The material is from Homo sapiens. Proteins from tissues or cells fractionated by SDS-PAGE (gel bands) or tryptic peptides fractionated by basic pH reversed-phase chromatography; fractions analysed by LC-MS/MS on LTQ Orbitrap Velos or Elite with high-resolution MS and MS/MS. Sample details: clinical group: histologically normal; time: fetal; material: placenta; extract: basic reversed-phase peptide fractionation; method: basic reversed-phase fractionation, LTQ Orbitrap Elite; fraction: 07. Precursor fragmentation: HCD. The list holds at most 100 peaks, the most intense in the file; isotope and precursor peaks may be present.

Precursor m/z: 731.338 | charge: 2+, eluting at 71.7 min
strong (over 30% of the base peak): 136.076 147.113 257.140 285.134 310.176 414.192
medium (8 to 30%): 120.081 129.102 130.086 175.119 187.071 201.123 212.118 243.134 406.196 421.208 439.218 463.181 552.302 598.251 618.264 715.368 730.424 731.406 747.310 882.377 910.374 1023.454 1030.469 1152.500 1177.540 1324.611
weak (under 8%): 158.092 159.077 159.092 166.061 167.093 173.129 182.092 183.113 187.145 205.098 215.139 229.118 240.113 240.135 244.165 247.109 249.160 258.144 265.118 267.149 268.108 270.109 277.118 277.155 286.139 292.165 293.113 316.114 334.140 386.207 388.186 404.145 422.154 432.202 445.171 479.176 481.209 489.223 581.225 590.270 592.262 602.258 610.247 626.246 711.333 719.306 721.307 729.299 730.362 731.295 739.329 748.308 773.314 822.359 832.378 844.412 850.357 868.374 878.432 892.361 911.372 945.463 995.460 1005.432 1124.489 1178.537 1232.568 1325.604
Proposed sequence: HFFGEEYLEYK
Posterior probability: 0.99
Chemical formula: C71H92N14O20 | Explained intensity: 77% | Taxon: Homo sapiens | Measured neutral mass: 1460.661 Da | Stretches of unproven order: none
Fragment matches: [(257.140, "a2+"), (285.134, "b2+"), (310.176, "y2+"), (136.076, "imm(Y)"), (414.192, "b3-H2O+"), (147.113, "y1+"), (910.374, "b7+"), (747.310, "b6+"), (421.208, "y3-H2O+"), (120.081, "imm(F)"), (129.102, "y1-H2O+"), (130.086, "y1-NH3+"), (1177.540, "y9+"), (552.302, "y4+"), (1324.611, "y10+"), (1023.454, "b8+"), (439.218, "y3+"), (1030.469, "y8+"), (243.134, "int(LE)"), (618.264, "b5+"), (463.181, "int(FGEE)"), (882.377, "a7+"), (406.196, "int(EYL)"), (187.071, "int(GE)"), (715.368, "y5+"), (1152.500, "b9+"), (432.202, "b3+"), (316.114, "int(GEE)"), (265.118, "int(EY-CO)"), (293.113, "int(EY)"), (334.140, "int(FGE)"), (995.460, "a8+"), (215.139, "int(LE-CO)"), (844.412, "y6+"), (292.165, "y2-H2O+"), (277.155, "int(YL)"), (1178.537, "y9+ isotope"), (286.139, "b2+ isotope"), (258.144, "a2+ isotope"), (479.176, "int(GEEY)"), (249.160, "int(YL-CO)"), (590.270, "a5+"), (729.299, "b6-H2O+"), (911.372, "b7+ isotope"), (388.186, "int(EYL-H2O)"), (489.223, "b4+"), (748.308, "b6+ isotope"), (422.154, "int(EEY)"), (205.098, "int(FG)"), (1325.604, "y10+ isotope"), (404.145, "int(EEY-H2O)"), (481.209, "int(FFGE)"), (892.361, "b7-H2O+"), (159.077, "int(GE-CO)")]